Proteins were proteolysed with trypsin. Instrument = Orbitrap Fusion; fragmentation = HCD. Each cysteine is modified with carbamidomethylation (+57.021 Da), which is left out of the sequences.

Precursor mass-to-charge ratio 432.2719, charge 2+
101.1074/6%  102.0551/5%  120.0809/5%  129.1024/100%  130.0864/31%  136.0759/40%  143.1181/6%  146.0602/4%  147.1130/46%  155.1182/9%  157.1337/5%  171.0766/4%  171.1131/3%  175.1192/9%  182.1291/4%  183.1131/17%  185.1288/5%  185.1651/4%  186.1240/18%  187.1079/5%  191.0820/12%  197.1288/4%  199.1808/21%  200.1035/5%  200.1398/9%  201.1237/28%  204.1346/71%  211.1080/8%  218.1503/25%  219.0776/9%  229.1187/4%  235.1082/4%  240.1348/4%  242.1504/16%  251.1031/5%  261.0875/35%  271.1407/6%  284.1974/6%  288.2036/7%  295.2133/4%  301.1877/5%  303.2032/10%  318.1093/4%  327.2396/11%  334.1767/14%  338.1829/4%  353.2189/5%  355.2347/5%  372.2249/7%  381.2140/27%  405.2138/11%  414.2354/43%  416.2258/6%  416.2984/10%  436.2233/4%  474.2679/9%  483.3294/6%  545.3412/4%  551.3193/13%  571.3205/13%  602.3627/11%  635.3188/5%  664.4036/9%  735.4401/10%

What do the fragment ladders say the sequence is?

With a charge of 2+, the precursor at m/z 432.2719 amounts to 862.529 Da as a neutral molecule.

Start at 19.018 (water plus a proton) and follow the y series from the C-terminus:
y1 147.1130: +128.0952 = K
y2 218.1503: +71.0373 = A
y3 381.2140: +163.0637 = Y
y5 551.3193: +170.1053 = possibly A + V, or G + L/I
y6 664.4036: +113.0843 = L/I
y7 735.4401: +71.0365 = A
From: last y ion; to: whole peptide (MH+); difference: 128.10 = K

b series read N-terminus first; origin at a proton (1.007):
b2 200.1398: +199.1325 = possibly A + K
b(n) 483.3294: +283.1896 = a gap, left open
Gap from the last b ion to MH+ - H2O: 362.20 = a gap, left open

These singly charged ions give only part of the sequence: KAL[gap 170.1053]YAK. L stands for leucine or isoleucine, which have the same mass.

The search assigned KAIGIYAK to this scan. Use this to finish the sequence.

The gap of 170.1053 is GI, calculated 170.106.
Peptide mass: 862.528 Da (calculated).

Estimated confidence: 0.99
Peak identities:
147.11	y1
218.15	y2
381.21	y3
551.32	y5
664.40	y6
735.44	y7
200.14	b2
483.33	b5
129.10	y1-H2O
130.09	y1-NH3
201.12	y2-NH3
182.13	b2-H2O
183.11	b2-NH3
295.21	b3-H2O
353.22	b4-NH3
101.11	a1
242.15	internal-AIG
284.20	internal-IGI
334.18	internal-GIY
355.23	internal-AIGI
405.21	internal-GIYA
136.08	immonium Y